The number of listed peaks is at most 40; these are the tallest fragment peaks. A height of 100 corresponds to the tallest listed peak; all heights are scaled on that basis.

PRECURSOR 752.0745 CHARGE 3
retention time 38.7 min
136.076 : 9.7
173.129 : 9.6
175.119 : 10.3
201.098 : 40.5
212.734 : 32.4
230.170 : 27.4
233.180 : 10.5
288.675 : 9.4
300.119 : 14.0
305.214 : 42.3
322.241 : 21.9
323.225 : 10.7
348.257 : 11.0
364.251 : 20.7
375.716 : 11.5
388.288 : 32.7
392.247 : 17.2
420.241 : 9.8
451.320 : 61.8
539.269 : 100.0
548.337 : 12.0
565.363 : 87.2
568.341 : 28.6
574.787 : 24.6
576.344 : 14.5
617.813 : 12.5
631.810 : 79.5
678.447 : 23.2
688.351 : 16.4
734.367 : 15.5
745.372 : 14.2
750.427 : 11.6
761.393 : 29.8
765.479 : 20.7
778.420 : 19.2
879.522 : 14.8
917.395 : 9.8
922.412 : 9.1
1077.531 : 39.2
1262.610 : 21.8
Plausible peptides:
  (tmtpro)-RDAMPSDANLNSINK(tmtpro)	99%
Mods: a TMTpro tag on the N-terminus and a TMTpro tag on K15; Chemical formula: C82[13C]14H162N24[15N]4O31S; Monoisotopic mass: 2253.2033 Da; Error: -0.7 ppm; Share of listed intensity explained: 64%; Bond coverage: 10 of 14; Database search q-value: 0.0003; Protein: Protein phosphatase 3 catalytic subunit alpha (Ppp3ca, P63329); Species: Rattus norvegicus; Neutral mass: 2253.202 Da
Peak assignments: 288.675 b2(2+); 300.119 internal-PSD; 305.214 whole tag; 451.320 y1; 539.269 b7(2+); 565.363 y2; 574.787 b8(2+); 576.344 b2; 631.810 b9(2+); 678.447 y3; 688.351 b10(2+); 745.372 b11(2+); 750.427 a4; 761.393 b4-NH3; 765.479 y4; 778.420 b4; 879.522 y5; 1077.531 b7; 1262.610 b9

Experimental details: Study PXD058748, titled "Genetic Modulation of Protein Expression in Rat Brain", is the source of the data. The biological source of the sample is Rattus norvegicus. Recorded for this sample: material: whole brain. The digestion used trypsin. Fragmentation by HCD; spectra measured on Orbitrap Fusion.